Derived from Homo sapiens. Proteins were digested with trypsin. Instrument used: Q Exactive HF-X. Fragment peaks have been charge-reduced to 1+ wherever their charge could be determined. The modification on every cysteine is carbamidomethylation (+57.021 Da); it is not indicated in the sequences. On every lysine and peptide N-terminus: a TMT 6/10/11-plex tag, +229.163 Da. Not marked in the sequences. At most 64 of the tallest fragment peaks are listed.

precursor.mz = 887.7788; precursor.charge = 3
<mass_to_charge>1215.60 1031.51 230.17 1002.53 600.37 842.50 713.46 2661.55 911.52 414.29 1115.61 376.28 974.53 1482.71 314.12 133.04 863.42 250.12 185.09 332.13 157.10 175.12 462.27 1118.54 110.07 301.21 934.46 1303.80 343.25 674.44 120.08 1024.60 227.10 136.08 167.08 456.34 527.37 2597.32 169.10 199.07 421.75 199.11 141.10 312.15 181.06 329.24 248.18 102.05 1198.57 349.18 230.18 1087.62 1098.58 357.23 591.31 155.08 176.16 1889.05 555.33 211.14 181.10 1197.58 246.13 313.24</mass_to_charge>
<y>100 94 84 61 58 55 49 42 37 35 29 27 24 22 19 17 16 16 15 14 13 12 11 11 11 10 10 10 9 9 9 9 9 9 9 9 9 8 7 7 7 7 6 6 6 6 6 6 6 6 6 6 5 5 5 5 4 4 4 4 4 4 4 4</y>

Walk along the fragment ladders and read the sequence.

In neutral form, the 3+ precursor at m/z 887.7788 has a mass of 2660.315 Da.

From a start of water plus a proton (19.018), the y ions read from the C-terminal end:
y1 175.12: +156.10 = R
y3 349.18: +174.06 = maybe S + S
y4 462.27: +113.09 = L/I
y5 591.31: +129.04 = E
y? 863.42: +272.11 = residues left unassigned
y? 934.46: +71.04 = A
y? 1031.51: +97.05 = P
y? 1118.54: +87.03 = S
y? 1215.60: +97.06 = P
From the final y ion to the full peptide (MH+): 1445.72 = residues left unassigned

Take a proton (1.007) as the start and read the b series from the N-terminus:
b1 301.21: +300.20 = A with the terminal +229.16
b2 414.29: +113.08 = L/I
b3 600.37: +186.08 = W
b4 713.46: +113.09 = L/I
b5 842.50: +129.04 = E
b6 1002.53: +160.03 = C(+57.02)
b7 1115.61: +113.08 = L/I

Joining the ladders at b 1115.61 and y 1215.60: 331.12 = residues left unassigned

Partial sequence: ALWLECL(331.12 Da)PSPA(272.11 Da)EL(174.06 Da)R. Read L as L or I.

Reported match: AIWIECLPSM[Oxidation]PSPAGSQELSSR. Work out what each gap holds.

331.12: PSM[Oxidation], 331.120 by calculation
272.11: GSQ, 272.112 by calculation
174.06: SS, 174.064 by calculation
Peptide mass: 2660.314 Da (calculated).

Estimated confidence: 99%
Labelled peaks:
  175.12 y1
  349.18 y3
  462.27 y4
  591.31 y5
  863.42 y8
  934.46 y9
  1031.51 y10
  1118.54 y11
  1215.60 y12
  301.21 b1
  414.29 b2
  600.37 b3
  713.46 b4
  842.50 b5
  1002.53 b6
  1115.61 b7
  1197.58 y12-H2O
  1198.57 y12-NH3
  1482.71 y15-CH4SO
  974.53 a6
  1087.62 a7
  141.10 internal PA-CO
  157.10 internal PS-CO
  167.08 internal PS-H2O
  169.10 internal PA
  185.09 internal PS
  211.14 internal LP
  314.12 internal PSM[Oxidation]-H2O
  332.13 internal PSM[Oxidation]
  102.05 imm E
  133.04 imm C(cam)
  230.17 intact tag